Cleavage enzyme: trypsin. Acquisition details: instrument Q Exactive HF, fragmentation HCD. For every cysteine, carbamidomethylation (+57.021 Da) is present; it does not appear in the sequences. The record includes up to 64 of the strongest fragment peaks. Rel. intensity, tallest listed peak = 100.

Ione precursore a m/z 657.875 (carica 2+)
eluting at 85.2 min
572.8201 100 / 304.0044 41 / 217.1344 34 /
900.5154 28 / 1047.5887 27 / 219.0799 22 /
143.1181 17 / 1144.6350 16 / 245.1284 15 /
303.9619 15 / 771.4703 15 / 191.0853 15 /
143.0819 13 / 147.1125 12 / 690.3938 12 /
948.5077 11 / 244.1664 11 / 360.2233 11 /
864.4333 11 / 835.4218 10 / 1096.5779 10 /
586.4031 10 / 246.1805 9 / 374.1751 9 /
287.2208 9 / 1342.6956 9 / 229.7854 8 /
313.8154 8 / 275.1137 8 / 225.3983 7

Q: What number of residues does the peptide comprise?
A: The peptide is 12 residues long.

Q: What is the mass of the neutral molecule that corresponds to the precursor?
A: The expression (m/z − 1.00728) × 2 evaluates to 1313.735 Da.

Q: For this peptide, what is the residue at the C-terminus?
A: Lysine [K].

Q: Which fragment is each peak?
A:
147.1125,y1
246.1805,y2
360.2233,y3
771.4703,y7
900.5154,y8
1047.5887,y9
1144.6350,y10
572.8201,y10^2+
143.1181,a2
217.1344,int. PF-28
245.1284,int. PF

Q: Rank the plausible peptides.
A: AVPFENAILNVK
ID confidence: 0.99

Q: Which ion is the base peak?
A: m/z 572.8201 = y10^2+; the last 10 residues (PFENAILNVK), charge 2+.